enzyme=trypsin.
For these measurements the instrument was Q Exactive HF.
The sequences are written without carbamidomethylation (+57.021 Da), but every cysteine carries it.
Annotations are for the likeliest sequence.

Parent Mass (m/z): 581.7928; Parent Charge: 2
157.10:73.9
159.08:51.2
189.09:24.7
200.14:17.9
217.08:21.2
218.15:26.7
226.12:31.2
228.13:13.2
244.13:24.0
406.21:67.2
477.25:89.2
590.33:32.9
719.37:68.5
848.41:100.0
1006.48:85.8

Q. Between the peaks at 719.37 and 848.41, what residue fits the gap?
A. They sit 129.04 apart, and that matches glutamate (E) (residue mass 129.04).

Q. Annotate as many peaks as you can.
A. 157.10: b2 | 159.08: internal SA | 200.14: y2-H2O | 218.15: y2 | 226.12: b3-H2O | 244.13: b3 | 406.21: y4 | 477.25: y5 | 590.33: y6 | 719.37: y7 | 848.41: y8 | 1006.48: y10

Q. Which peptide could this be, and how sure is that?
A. {"GVSAEELAGMAK": "99%"}

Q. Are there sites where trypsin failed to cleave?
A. Missed cleavages: none.